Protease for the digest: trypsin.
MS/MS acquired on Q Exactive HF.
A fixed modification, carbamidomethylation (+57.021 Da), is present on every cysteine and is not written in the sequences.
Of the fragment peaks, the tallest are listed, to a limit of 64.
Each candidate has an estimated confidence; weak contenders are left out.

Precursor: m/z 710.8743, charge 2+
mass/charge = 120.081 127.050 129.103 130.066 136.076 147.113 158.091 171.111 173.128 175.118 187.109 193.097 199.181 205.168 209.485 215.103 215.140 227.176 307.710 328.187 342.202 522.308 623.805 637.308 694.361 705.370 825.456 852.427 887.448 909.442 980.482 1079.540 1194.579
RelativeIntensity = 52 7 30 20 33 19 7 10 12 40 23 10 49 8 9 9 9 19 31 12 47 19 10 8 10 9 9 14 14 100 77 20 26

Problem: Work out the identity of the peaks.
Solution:
mz,ion
175.118,y1
522.308,y4
694.361,y6
852.427,y8
909.442,y9
980.482,y10
1079.540,y11
1194.579,y12
227.176,b2
342.202,b3
158.091,y1-NH3
199.181,a2
171.111,int(VA)
187.109,int(DV-CO)
215.103,int(DV)
328.187,int(LDV)
120.081,immonium F

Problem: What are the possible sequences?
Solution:
1. LLDVAGGTGDISFR - 99%

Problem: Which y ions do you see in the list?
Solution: y1, y4, y6, y8, y9, y10, y11 and y12.

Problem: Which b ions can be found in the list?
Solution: b2 and b3.

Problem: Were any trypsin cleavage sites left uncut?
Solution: No.

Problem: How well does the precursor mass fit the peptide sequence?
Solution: With a calculated m/z of 710.8752, the error comes to -1.2 ppm.